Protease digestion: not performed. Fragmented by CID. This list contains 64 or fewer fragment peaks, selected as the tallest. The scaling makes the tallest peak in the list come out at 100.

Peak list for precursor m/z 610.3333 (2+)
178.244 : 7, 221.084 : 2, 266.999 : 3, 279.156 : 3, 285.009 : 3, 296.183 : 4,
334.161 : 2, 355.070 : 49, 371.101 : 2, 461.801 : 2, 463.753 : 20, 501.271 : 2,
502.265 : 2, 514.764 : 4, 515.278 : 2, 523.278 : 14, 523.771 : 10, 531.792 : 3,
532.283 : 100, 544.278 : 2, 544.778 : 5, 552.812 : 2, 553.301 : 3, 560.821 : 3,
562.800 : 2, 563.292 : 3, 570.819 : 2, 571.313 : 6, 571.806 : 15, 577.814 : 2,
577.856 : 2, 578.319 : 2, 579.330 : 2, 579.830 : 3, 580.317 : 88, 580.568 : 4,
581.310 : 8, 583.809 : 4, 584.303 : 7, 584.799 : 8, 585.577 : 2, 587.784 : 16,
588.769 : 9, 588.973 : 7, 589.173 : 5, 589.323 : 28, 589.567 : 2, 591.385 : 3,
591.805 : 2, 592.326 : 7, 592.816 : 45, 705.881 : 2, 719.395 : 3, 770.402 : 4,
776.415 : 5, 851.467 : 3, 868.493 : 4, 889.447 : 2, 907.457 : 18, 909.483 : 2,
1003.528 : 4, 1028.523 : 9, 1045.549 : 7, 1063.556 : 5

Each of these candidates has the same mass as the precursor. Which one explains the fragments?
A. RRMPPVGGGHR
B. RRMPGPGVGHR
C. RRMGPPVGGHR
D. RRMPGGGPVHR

Selected: C, RRMGPPVGGHR.

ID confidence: almost certain
What each peak is: y10(2+) (532.283) | b5-H2O (580.317) | y9 (907.457) | b10(2+) (523.278) | y10-NH3(2+) (523.771) | b10-NH3 (1028.523) | b10 (1045.549) | y8 (776.415) | y10 (1063.556) | b2-NH3 (296.183) | b10-NH3(2+) (514.764) | y7 (719.395) | b8 (851.467) | b4 (501.271)